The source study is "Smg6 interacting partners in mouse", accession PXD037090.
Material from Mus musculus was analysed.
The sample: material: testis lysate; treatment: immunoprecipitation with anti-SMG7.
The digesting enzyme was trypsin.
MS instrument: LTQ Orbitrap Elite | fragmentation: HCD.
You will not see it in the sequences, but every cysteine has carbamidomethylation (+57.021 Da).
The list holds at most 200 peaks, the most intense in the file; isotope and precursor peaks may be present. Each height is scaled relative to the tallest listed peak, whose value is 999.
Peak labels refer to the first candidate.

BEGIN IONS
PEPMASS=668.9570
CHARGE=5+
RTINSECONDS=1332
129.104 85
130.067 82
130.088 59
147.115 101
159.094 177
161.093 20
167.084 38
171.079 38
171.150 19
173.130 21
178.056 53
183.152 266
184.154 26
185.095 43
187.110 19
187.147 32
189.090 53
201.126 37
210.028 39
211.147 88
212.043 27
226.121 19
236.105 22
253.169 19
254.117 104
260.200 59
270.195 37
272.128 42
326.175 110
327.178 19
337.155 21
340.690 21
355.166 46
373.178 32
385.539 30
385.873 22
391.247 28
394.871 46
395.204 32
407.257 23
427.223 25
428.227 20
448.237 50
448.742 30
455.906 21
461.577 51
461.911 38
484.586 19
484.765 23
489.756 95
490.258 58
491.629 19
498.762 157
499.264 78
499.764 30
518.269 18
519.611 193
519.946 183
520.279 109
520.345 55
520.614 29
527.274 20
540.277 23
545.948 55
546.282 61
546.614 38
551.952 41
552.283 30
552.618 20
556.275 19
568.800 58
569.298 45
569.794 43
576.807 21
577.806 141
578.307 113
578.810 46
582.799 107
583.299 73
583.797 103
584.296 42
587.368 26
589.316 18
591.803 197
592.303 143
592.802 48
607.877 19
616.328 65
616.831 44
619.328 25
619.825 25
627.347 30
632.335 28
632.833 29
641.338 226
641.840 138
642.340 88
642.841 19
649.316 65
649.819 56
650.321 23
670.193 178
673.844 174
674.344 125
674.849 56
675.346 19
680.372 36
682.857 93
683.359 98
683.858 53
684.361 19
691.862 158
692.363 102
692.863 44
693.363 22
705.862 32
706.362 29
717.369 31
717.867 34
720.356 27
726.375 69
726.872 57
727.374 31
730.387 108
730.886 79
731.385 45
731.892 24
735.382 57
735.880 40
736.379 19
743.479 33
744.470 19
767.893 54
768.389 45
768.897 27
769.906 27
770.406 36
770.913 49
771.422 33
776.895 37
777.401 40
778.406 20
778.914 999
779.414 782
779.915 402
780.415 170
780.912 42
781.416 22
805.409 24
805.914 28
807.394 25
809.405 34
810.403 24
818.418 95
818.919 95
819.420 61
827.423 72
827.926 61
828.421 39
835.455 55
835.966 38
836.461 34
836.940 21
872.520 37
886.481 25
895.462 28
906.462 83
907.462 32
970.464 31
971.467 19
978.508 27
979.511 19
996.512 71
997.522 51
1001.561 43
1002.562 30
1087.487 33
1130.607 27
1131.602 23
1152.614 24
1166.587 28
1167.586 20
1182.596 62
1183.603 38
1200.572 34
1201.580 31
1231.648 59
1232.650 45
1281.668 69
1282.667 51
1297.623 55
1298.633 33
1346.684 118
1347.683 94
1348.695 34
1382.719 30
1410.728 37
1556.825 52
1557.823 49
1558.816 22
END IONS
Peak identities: 147.115 is y1, 260.200 is y2, 391.247 is y3, 587.368 is y5, 872.520 is y7, 1001.561 is y8, 1130.607 is y9, 1231.648 is y10, 616.328 is y10^2+, 1346.684 is y11, 673.844 is y11^2+, 730.387 is y12^2+, 1556.825 is y13, 778.914 is y13^2+, 519.611 is y13^3+, 835.455 is y14^2+, 270.195 is b2, 407.257 is b3, 520.345 is b4, 680.372 is b5, 340.690 is b5^2+, 895.462 is b7, 448.237 is b7^2+, 996.512 is b8, 498.762 is b8^2+, 1182.596 is b9, 591.803 is b9^2+, 394.871 is b9^3+, 1281.668 is b10, 641.338 is b10^2+, 1382.719 is b11, 691.862 is b11^2+, 461.577 is b11^3+, 735.382 is b12^2+, 129.104 is y1-H2O, 130.088 is y1-NH3, 769.906 is y13-H2O^2+, 770.406 is y13-NH3^2+, 253.169 is b2-NH3, 978.508 is b8-H2O, 489.756 is b8-H2O^2+, 582.799 is b9-H2O^2+, 632.335 is b10-H2O^2+, 682.857 is b11-H2O^2+, 726.375 is b12-H2O^2+, 776.895 is b13-H2O^2+, 827.423 is b14-H2O^2+, 161.093 is int(TS-CO), 171.079 is int(TS-H2O), 173.130 is int(VT-CO), 183.152 is int(IP-CO), 189.090 is int(TS), 201.126 is int(VT), 211.147 is int(IP), 326.175 is int(PID), 427.223 is int(PIDT), 159.094 is Imm-W, 184.154 is int(IP-CO) isotope, 327.178 is int(PID) isotope, 395.204 is b9^3+ isotope, 448.742 is b7^2+ isotope, 461.911 is b11^3+ isotope, 490.258 is b8-H2O^2+ isotope, 499.264 is b8^2+ isotope, 499.764 is b8^2+ 2nd isotope, 519.946 is y13^3+ isotope, 520.279 is y13^3+ 2nd isotope, 520.614 is y13^3+ 3rd isotope, 583.299 is b9-H2O^2+ isotope, 583.797 is b9-H2O^2+ 2nd isotope, 584.296 is b9-H2O^2+ 3rd isotope, 592.303 is b9^2+ isotope, 592.802 is b9^2+ 2nd isotope, 616.831 is y10^2+ isotope, 632.833 is b10-H2O^2+ isotope, 641.840 is b10^2+ isotope, 642.340 is b10^2+ 2nd isotope, 642.841 is b10^2+ 3rd isotope, 674.344 is y11^2+ isotope, 674.849 is y11^2+ 2nd isotope, 675.346 is y11^2+ 3rd isotope, 683.359 is b11-H2O^2+ isotope, 683.858 is b11-H2O^2+ 2nd isotope, 684.361 is b11-H2O^2+ 3rd isotope, 692.363 is b11^2+ isotope, 692.863 is b11^2+ 2nd isotope, 693.363 is b11^2+ 3rd isotope, 726.872 is b12-H2O^2+ isotope, 727.374 is b12-H2O^2+ 2nd isotope, 730.886 is y12^2+ isotope, 731.385 is y12^2+ 2nd isotope, 731.892 is y12^2+ 3rd isotope, 735.880 is b12^2+ isotope, 736.379 is b12^2+ 2nd isotope, 770.913 is y13-NH3^2+ isotope, 777.401 is b13-H2O^2+ isotope, 779.414 is y13^2+ isotope, 779.915 is y13^2+ 2nd isotope, 780.415 is y13^2+ 3rd isotope, 827.926 is b14-H2O^2+ isotope, 828.421 is b14-H2O^2+ 2nd isotope, 979.511 is b8-H2O isotope, 997.522 is b8 isotope, 1002.562 is y8 isotope, 1131.602 is y9 isotope, 1183.603 is b9 isotope, 1232.650 is y10 isotope, 1282.667 is b10 isotope, 1347.683 is y11 isotope, 1348.695 is y11 2nd isotope, 1557.823 is y13 isotope, 1558.816 is y13 2nd isotope
Likeliest peptide: LRHLCTNTWVTSTTIPIDTEEERPVMLK
Assignment confidence: high, 90%
Calculated monoisotopic mass: 3339.6955 Da | Mass error: +15.9 ppm | Protein: Inositol 1,4,5-trisphosphate-gated calcium channel ITPR2 (Itpr2, Q9Z329) | Protein positions: 389-416 | Species: Mus musculus | Precursor neutral mass: 3339.749 Da